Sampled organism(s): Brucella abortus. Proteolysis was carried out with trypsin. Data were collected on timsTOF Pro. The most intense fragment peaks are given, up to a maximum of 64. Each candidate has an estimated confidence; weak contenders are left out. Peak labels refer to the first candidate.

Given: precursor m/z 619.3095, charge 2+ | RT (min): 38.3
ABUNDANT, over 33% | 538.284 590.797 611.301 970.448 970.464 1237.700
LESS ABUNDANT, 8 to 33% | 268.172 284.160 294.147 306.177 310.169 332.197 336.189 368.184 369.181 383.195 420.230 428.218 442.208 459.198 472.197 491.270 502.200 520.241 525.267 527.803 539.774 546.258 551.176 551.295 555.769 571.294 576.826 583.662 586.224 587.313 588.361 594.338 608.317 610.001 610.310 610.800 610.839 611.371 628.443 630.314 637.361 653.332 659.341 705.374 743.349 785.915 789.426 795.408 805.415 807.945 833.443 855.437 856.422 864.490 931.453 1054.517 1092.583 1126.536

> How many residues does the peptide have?
Peptide length = 11 residues.

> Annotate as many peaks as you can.
590.797  y10^2
970.448  y8
538.284  y4
637.361  y5
383.195  b4
610.800  parent-17^2
855.437  y7
795.408  b8-18
428.218  y7^2
610.310  parent-18^2

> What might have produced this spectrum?
GPLDSMVLYDK
Est. probability: 0.99

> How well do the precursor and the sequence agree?
Calculated m/z 619.3103 implies an error of -1.3 ppm.

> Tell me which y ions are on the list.
y4, y5, y7, y8 and y10.

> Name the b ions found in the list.
b4.